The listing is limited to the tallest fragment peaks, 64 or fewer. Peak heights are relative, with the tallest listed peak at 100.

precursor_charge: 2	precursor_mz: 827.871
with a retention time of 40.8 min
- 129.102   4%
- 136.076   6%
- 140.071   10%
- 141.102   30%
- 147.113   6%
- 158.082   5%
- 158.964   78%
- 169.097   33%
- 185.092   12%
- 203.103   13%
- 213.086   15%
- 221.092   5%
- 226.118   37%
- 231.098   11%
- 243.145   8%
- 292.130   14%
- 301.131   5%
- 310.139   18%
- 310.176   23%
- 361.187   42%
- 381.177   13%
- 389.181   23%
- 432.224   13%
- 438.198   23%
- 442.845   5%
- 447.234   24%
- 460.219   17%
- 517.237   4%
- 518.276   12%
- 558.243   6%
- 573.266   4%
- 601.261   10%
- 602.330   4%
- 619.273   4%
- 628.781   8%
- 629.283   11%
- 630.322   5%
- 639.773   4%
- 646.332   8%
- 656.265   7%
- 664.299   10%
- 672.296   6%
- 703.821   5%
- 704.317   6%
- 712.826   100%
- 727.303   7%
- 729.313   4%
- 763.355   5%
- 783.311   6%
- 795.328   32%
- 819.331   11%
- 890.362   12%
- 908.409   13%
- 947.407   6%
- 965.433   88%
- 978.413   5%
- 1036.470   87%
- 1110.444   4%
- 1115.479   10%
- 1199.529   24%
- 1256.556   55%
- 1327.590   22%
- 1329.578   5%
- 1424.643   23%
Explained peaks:
mz,ion
147.113,y1+
310.176,y2+
447.234,y3+
518.276,y4+
646.332,y5+
795.328,y6+
908.409,y7+
965.433,y8+
1036.470,y9+
1199.529,y10+
1256.556,y11+
628.781,y11++
1327.590,y12+
664.299,y12++
1424.643,y13+
712.826,y13++
763.355,y14++
231.098,b2+
619.273,b6+
129.102,y1-H2O+
704.317,y13-NH3++
213.086,b2-H2O+
310.139,b3-H2O+
381.177,b4-H2O+
438.198,b5-H2O+
601.261,b6-H2O+
672.296,b7-H2O+
729.313,b8-H2O+
203.103,a2+
141.102,internal-PA-CO
169.097,internal-PA
221.092,internal-GY
226.118,internal-PAG
292.130,internal-AGY
301.131,internal-HY
389.181,internal-PAGY
460.219,internal-PAGYA
517.237,internal-PAGYAG
136.076,immonium Y
629.283,y11++ iso1
Candidate: ETPAGYAGLC[+45.9877]QAHYK, 0.90
Protein match: E3 ubiquitin-protein ligase RNF31 (RNF31, Q96EP0)
Position in protein: 989-1003
Measured neutral mass: 1653.727 Da

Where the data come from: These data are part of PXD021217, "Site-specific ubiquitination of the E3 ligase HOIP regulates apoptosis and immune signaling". Biological source: Homo sapiens. Linear TUBE pulldown from HEK293T lysates, SDS-PAGE with silver staining, HOIP band and above excised, in-gel trypsin digestion; nanoLC C18 1 h gradient on Q Exactive Plus, data-dependent top12 HCD. Sample conditions: strain: HEK293T; material: cells; extract: GST-linear TUBE pulldown, in-gel tryptic digest. Cleaved with trypsin. Fragmented by HCD.